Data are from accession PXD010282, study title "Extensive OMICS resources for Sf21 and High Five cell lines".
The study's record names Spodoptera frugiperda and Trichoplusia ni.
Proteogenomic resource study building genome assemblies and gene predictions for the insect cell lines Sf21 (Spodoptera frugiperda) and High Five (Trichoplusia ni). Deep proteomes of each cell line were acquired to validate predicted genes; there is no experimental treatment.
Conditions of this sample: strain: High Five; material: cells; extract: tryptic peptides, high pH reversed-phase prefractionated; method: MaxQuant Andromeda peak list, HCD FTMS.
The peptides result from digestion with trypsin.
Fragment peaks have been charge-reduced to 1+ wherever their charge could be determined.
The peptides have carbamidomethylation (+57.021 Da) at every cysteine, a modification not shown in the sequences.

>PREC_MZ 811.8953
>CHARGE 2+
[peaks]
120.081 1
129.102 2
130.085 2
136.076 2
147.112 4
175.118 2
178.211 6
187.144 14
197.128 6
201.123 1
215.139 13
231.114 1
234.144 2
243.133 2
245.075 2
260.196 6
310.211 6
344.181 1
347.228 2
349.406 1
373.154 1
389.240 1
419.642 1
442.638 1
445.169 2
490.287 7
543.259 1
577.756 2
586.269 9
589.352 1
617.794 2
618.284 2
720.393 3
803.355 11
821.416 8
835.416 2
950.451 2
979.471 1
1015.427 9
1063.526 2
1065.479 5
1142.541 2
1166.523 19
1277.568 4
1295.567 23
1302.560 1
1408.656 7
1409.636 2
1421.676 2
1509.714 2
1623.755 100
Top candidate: ITIETDDDMVTEIK (99%)
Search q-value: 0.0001
Precursor neutral mass: 1621.776 Da
Stretches of unproven order: none
Assigned peaks:
| m/z | ion |
|---|---|
| 147.112 | y1 |
| 260.196 | y2 |
| 389.240 | y3 |
| 490.287 | y4 |
| 589.352 | y5 |
| 720.393 | y6 |
| 835.416 | y7 |
| 950.451 | y8 |
| 1065.479 | y9 |
| 1166.523 | y10 |
| 1295.567 | y11 |
| 1408.656 | y12 |
| 1509.714 | y13 |
| 215.139 | b2 |
| 129.102 | y1-18 |
| 130.085 | y1-17 |
| 1277.568 | y11-18 |
| 197.128 | b2-18 |
| 310.211 | b3-18 |
| 187.144 | a2 |
| 201.123 | internal-VT |
| 231.114 | internal-MV |
| 243.133 | internal-IE |
| 344.181 | internal-TIE |